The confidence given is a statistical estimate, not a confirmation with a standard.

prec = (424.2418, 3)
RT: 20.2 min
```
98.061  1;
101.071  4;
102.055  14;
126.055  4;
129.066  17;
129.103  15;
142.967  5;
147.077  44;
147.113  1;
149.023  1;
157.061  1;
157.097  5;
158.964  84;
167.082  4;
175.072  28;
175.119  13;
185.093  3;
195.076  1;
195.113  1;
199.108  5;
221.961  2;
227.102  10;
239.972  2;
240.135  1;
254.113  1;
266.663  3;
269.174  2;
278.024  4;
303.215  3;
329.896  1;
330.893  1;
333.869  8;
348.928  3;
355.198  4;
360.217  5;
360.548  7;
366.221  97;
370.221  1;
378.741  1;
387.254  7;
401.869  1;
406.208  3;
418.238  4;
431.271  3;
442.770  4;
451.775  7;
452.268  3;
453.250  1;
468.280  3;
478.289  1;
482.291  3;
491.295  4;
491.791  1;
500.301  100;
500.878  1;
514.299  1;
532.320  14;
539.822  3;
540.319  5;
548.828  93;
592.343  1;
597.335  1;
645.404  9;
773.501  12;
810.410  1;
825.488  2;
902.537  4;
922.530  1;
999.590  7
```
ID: SSPPEKITQKR
Certainty: 99%
Modifications: none
Formula: C54H95N17O18
Calculated mass: 1269.7041 Da
Error: -0.4 ppm
Matched intensity: 75%
Backbone bonds with an ion: 10 of 10
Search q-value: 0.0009
Precursor neutral mass: 1269.704 Da
Ion assignments: 101.071 -> imm(Q), 102.055 -> imm(E), 147.077 -> a2, 157.061 -> b2-H2O, 157.097 -> internal SP-CO, 167.082 -> internal SP-H2O, 175.072 -> b2, 175.119 -> y1, 185.093 -> internal SP, 195.113 -> internal PP, 199.108 -> internal PE-CO, 227.102 -> internal PE, 254.113 -> b3-H2O, 266.663 -> y4++, 303.215 -> y2, 333.869 -> y8+++, 355.198 -> internal PEK, 366.221 -> y9+++, 378.741 -> y6-NH3++, 387.254 -> y6++, 418.238 -> precursor-H2O+++, 431.271 -> y3, 442.770 -> y7-H2O++, 451.775 -> y7++, 468.280 -> internal PEKI, 491.295 -> y8-H2O++, 491.791 -> y8-NH3++, 500.301 -> y8++, 532.320 -> y4, 539.822 -> y9-H2O++, 540.319 -> y9-NH3++, 548.828 -> y9++, 592.343 -> y10++, 645.404 -> y5, 773.501 -> y6, 902.537 -> y7, 999.590 -> y8

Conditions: Species: Arabidopsis thaliana. The sample: material: seedling nuclei; time: 10 days old; genotype: DEK3 T313D-GFP (phospho-mimic); treatment: GFP immunoprecipitation; extract: anti-GFP pull-down of cross-linked nuclear extract. The digest was prepared with trypsin. Data were collected with HCD fragmentation on Q Exactive.